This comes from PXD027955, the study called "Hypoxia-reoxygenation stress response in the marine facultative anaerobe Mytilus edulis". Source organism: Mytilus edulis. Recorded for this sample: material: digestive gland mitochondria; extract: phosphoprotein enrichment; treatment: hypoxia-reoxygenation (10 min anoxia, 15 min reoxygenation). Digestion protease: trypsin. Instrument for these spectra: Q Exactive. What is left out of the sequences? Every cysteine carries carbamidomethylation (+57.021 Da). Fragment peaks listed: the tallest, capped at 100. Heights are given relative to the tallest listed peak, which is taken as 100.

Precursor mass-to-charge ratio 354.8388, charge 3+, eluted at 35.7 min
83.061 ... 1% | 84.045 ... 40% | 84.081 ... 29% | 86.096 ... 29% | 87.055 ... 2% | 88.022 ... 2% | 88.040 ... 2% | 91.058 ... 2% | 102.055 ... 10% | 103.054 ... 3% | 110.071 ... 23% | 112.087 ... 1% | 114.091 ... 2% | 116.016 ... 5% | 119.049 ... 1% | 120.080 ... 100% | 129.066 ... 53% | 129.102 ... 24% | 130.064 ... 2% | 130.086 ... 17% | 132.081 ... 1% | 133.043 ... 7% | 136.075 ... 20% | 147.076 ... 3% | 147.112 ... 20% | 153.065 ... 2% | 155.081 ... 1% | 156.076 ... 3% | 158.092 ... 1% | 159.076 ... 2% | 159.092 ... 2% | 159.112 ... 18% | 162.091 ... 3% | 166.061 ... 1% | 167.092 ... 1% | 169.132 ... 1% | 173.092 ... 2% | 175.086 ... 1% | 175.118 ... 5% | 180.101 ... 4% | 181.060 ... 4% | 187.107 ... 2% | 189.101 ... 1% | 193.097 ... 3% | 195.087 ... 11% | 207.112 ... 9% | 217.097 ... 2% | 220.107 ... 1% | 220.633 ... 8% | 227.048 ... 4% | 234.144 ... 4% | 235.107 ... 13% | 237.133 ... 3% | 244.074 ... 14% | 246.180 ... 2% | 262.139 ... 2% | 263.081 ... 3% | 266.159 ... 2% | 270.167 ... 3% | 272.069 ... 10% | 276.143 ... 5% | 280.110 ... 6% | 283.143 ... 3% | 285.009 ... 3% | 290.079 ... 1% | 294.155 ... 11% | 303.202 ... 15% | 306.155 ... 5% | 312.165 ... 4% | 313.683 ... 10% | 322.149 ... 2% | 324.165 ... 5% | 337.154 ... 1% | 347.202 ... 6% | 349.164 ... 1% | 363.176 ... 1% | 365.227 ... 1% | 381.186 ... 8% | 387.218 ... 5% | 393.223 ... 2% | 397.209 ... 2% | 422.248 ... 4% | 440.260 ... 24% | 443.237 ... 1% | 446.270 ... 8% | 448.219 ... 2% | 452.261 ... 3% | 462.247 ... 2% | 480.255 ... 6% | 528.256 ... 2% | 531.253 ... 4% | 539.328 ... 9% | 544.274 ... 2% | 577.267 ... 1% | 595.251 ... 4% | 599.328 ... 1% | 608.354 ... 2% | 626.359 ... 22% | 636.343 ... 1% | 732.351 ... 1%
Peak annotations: 147.112: y1 +K, 246.180: y2 +V, 303.202: y3 +G, 440.260: y4 +H, 220.633: y4 2+, 539.328: y5 +V, 270.167: y5 2+, 626.359: y6 +S, 313.683: y6 2+, 387.218: y7 2+ +F, 290.079: b2 +EC, 129.102: y1-H2O, 130.086: y1-NH3, 422.248: y4-H2O, 608.354: y6-H2O, 272.069: b2-H2O, 102.055: a1, 349.164: precursor-NH3 3+, 294.155: int(VHG), 306.155: int(SVH-H2O), 324.165: int(SVH), 381.186: int(SVHG), 393.223: int(VHGV), 84.045: imm E-H2O, 84.081: imm K-NH3, 110.071: imm H, 120.080: imm F, 133.043: imm C(cam)
Suggested sequence: ECFSVHGVK (99%)
Calculated mass: 1061.4964 Da | Precursor error: -1.7 ppm | Explained intensity: 56% | Bond coverage: 7 of 8 | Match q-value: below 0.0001 | Protein match: LMAN2 (MEDL_34638, A0A8S3SWR3)